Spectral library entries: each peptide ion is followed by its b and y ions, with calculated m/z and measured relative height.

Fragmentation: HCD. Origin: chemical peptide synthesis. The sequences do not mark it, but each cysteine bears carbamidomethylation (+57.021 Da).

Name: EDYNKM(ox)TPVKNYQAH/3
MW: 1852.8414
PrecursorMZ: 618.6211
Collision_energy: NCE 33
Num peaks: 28
156.077 100 y1+
227.114 26 y2+
245.077 17 b2+
355.172 5 y3+
380.690 8 y6++
408.140 3 b3+
478.751 15 y8++
518.236 9 y4+
522.183 1 b4+
529.275 4 y9++
602.793 8 y10++
632.279 23 y5+
650.278 2 b5+
666.840 11 y11++
668.814 1 b11++
723.862 11 y12++
750.345 3 b12++
760.374 18 y6+
805.393 7 y13++
814.375 2 b13++
849.893 3 b14++
859.442 4 y7+
862.907 2 y14++
898.361 4 b7+
956.495 10 y8+
1057.542 2 y9+
1094.482 3 b9+
1204.578 1 y10+

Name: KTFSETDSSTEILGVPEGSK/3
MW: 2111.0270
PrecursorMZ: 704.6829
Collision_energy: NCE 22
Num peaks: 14
393.721 4 y8++
517.262 28 y5+
607.265 24 b11++
616.330 12 y6+
663.807 32 b12++
673.352 100 y7+
720.349 20 b13++
748.859 12 b14++
786.436 32 y8+
798.394 4 b15++
899.520 4 y9+
941.949 8 y18++
1213.522 24 b11+
1326.606 12 b12+

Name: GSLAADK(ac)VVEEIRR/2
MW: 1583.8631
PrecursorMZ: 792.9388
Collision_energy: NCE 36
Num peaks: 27
175.119 39 y1+
258.145 24 b3+
329.182 13 b4+
331.220 1 y2+
400.219 4 b5+
444.304 8 y3+
450.767 3 y7++
515.246 3 b6+
535.819 100 y8++
573.347 10 y4+
593.333 10 y9++
628.852 8 y10++
664.370 16 y11++
685.352 17 b7+
702.389 4 y5+
720.912 5 y12++
764.428 6 y13++
784.420 39 b8+
801.458 13 y6+
883.488 19 b9+
900.526 13 y7+
1012.531 1 b10+
1070.632 6 y8+
1185.659 7 y9+
1256.696 9 y10+
1327.733 4 y11+
1410.759 8 b13+

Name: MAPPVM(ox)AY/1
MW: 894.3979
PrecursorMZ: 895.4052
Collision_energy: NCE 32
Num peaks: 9
203.085 2 b2+
300.138 3 b3+
397.190 2 b4+
400.154 4 y3+
496.259 2 b5+
596.275 9 y5+
643.294 3 b6+
693.328 100 y6+
714.331 1 b7+

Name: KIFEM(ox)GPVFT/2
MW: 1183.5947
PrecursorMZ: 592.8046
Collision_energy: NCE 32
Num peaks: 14
120.066 25 y1+
242.186 3 b2+
267.134 51 y2+
333.170 3 b5++
361.681 4 b6++
389.255 5 b3+
410.207 7 b7++
518.297 4 b4+
520.277 2 y5+
665.333 6 b5+
722.354 43 b6+
819.407 3 b7+
918.475 100 b8+
1065.544 12 b9+

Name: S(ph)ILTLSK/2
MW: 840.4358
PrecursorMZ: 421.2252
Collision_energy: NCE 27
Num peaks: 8
147.113 5 y1+
234.145 15 y2+
281.090 3 b2+
281.184 6 y5++
347.229 11 y3+
448.277 40 y4+
561.361 100 y5+
674.445 10 y6+

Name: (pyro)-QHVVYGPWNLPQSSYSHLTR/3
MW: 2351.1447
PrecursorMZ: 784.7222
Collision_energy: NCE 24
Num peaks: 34
175.119 5 y1+
249.098 38 b2+
276.167 6 y2+
348.167 61 b3+
389.251 5 y3+
432.222 2 y7++
447.235 76 b4+
475.738 13 y8++
526.310 5 y4+
532.751 12 b9++
588.294 98 y10++
589.293 25 b10++
610.298 40 b5+
613.342 8 y5+
644.836 11 y11++
667.320 23 b6+
701.849 9 b12++
745.365 3 b13++
776.405 11 y6+
794.897 4 y13++
843.423 32 y14++
863.437 25 y7+
871.934 100 y15++
950.469 22 y8+
953.466 99 y16++
1003.000 41 y17++
1052.534 14 y18++
1064.495 35 b9+
1078.528 7 y9+
1089.524 2 b19++
1175.580 88 y10+
1177.579 32 b10+
1288.664 6 y11+
1402.690 4 b12+

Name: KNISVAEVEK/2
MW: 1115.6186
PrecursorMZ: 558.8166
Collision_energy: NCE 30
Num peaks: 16
147.113 11 y1+
276.155 10 y2+
356.229 14 b3+
375.224 9 y3+
381.206 2 y7++
443.261 4 b4+
504.266 5 y4+
542.330 2 b5+
575.304 14 y5+
613.367 2 b6+
674.372 10 y6+
742.409 6 b7+
761.404 100 y7+
841.478 3 b8+
874.488 15 y8+
970.520 2 b9+

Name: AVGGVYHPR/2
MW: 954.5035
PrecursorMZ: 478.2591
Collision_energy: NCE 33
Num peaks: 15
171.113 14 b2+
175.119 11 y1+
228.134 2 b3+
272.172 17 y2+
285.156 6 b4+
286.651 3 y4++
336.185 2 y5++
364.696 4 y6++
393.206 12 y7++
409.231 13 y3+
442.741 4 y8++
572.294 25 y4+
671.362 5 y5+
728.384 10 y6+
785.405 100 y7+